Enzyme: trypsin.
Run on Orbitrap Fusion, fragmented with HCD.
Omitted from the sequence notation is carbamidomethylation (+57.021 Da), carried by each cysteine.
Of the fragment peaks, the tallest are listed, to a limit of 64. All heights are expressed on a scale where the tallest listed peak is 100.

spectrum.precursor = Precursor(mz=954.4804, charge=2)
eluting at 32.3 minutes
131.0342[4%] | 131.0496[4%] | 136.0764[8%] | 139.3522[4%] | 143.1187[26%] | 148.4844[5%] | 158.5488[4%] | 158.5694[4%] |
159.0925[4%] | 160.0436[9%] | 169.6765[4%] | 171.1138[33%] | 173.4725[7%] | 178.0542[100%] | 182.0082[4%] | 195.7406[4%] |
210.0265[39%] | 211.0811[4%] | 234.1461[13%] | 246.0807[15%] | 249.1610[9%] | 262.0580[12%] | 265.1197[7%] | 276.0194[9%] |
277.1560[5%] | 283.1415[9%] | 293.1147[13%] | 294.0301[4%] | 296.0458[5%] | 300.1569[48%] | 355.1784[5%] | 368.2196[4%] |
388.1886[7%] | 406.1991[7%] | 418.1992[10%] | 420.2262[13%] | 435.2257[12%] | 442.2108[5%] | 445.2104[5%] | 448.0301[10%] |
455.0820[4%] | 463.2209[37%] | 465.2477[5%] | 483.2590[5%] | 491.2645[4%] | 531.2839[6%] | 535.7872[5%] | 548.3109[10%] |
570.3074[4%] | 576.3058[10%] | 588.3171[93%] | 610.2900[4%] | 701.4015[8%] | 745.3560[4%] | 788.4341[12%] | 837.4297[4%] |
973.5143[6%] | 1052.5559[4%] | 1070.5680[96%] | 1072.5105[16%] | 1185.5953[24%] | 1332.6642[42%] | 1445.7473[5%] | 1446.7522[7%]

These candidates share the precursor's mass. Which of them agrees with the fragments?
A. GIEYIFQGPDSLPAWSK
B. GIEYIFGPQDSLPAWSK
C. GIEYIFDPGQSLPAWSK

C fits best. In terms of matched b and y ions, the counts are 13 for A, 13 for B and 16 for C.

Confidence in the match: confident, 99%
Interpreted peaks: 1070.5680 = y(10), 588.3171 = y(5), 300.1569 = b(3), 1332.6642 = y(12), 463.2209 = b(4), 171.1138 = b(2), 143.1187 = a(2), 1185.5953 = y(11), 420.2262 = y(3), 234.1461 = y(2), 293.1147 = internal EY, 788.4341 = y(7), 435.2257 = a(4), 548.3109 = a(5), 576.3058 = b(5), 249.1610 = internal YI-CO, 283.1415 = internal PGQ, 701.4015 = y(6), 136.0764 = Imm-Y, 265.1197 = internal EY-CO, 388.1886 = internal IEY-H2O, 406.1991 = internal IEY, 1446.7522 = y(13) M+1, 973.5143 = y(9), 355.1784 = internal PAW, 483.2590 = internal PGQSL, 1445.7473 = y(13), 277.1560 = internal YI, 535.7872 = y(10)++, 445.2104 = b(4)-H2O, 442.2108 = internal PAWS, 491.2645 = y(4), 570.3074 = y(5)-H2O, 159.0925 = Imm-W, 1052.5559 = y(10)-H2O